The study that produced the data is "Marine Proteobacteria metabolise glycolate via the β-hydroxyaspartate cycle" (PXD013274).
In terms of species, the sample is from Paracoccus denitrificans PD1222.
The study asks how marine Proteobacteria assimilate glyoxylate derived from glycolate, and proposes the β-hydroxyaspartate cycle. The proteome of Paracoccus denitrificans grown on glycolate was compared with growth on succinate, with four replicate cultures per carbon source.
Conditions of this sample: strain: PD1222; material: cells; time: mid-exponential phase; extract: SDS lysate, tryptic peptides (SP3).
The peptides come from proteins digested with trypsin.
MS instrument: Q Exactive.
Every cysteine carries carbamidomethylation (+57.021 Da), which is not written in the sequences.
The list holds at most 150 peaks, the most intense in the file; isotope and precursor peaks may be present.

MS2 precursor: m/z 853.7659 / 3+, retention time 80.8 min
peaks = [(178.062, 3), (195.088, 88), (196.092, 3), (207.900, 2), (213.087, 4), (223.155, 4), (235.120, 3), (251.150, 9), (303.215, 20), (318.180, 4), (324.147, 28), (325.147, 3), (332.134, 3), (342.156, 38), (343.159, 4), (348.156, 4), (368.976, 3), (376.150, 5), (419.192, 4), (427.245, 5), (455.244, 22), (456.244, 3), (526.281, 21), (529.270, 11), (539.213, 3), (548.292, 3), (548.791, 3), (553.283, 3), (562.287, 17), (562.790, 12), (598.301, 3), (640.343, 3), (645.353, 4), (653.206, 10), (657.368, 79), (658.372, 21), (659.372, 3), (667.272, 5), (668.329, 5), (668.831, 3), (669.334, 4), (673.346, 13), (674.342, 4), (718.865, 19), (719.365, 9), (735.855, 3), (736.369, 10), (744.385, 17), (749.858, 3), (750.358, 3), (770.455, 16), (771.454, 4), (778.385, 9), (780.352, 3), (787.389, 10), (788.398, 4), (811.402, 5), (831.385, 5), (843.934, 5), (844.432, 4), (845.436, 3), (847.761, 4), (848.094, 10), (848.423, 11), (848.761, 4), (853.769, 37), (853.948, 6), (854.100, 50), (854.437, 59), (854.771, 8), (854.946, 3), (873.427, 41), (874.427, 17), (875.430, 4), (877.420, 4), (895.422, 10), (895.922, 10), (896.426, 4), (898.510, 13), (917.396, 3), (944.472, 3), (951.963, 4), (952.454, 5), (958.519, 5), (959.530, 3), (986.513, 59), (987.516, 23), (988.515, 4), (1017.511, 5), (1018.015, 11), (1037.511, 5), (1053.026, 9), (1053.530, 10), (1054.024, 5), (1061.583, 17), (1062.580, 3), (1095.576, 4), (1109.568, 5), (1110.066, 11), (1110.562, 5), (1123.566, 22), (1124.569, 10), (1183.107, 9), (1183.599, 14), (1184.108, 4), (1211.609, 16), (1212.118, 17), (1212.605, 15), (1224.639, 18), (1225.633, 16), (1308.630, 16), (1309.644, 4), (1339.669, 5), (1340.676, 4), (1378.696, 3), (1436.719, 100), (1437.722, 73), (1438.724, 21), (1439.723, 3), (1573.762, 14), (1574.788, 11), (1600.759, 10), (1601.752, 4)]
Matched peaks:
303.22 y2 +RK
657.37 y6
770.46 y7 +I
898.51 y8 +Q
1061.58 y9 +Y
1224.64 y10 +Y
1339.67 y11 +D
1436.72 y12 +P
718.87 y12++
1573.76 y13 +H
787.39 y13++
843.93 y14++ +I
1017.51 y17++ +FAE
1053.03 y18++ +A
1109.57 y19++ +L
1183.11 y20++ +F
1211.61 y21++ +G
195.09 b2 +HG
342.16 b3 +F
455.24 b4 +L
526.28 b5 +A
673.35 b6 +F
744.39 b7 +A
873.43 b8 +E
986.51 b9 +I
1123.57 b10 +H
562.29 b10++
668.33 b12++ +PD
749.86 b13++ +Y
831.39 b14++ +Y
895.42 b15++ +Q
951.96 b16++ +I
640.34 y6-NH3
778.39 y13-H2O++
324.15 b3-H2O
553.28 b10-H2O++
427.25 a4
645.35 a6
845.44 a8
958.52 a9
1095.58 a10
847.76 prec-H2O+++
848.09 prec-NH3+++
853.77 prec+++
213.09 int PD
223.16 int IH-CO
235.12 int HP
251.15 int IH
318.18 int GFL
348.16 int FAE
376.15 int PDY
419.19 int AFAE
539.21 int PDYY
667.27 int PDYYQ
780.35 int PDYYQI
196.09 b2 isotope
325.15 b3-H2O isotope
343.16 b3 isotope
456.24 b4 isotope
562.79 b10++ isotope
658.37 y6 isotope
659.37 y6 2nd isotope
668.83 b12++ isotope
669.33 b12++ 2nd isotope
719.37 y12++ isotope
750.36 b13++ isotope
771.45 y7 isotope
844.43 y14++ isotope
848.42 prec-NH3+++ isotope
848.76 prec-NH3+++ 2nd isotope
854.10 prec+++ isotope
854.44 prec+++ 2nd isotope
854.77 prec+++ 3rd isotope
874.43 b8 isotope
875.43 b8 2nd isotope
895.92 b15++ isotope
896.43 b15++ 2nd isotope
959.53 a9 isotope
987.52 b9 isotope
988.52 b9 2nd isotope
1018.02 y17++ isotope
1053.53 y18++ isotope
1054.02 y18++ 2nd isotope
1062.58 y9 isotope
1110.07 y19++ isotope
1110.56 y19++ 2nd isotope
1124.57 b10 isotope
1183.60 y20++ isotope
1184.11 y20++ 2nd isotope
1212.12 y21++ isotope
1225.63 y10 isotope
1340.68 y11 isotope
1437.72 y12 isotope
1438.72 y12 2nd isotope
1439.72 y12 3rd isotope
Peptide: HGFLAFAEIHPDYYQIPAADRK
Confidence in the match: near certain
Elemental formula: C120H171N31O32
Intensity explained: 90%
Bonds covered: 17 of 21
Taxon: Paracoccus denitrificans
Measured neutral mass: 2558.276 Da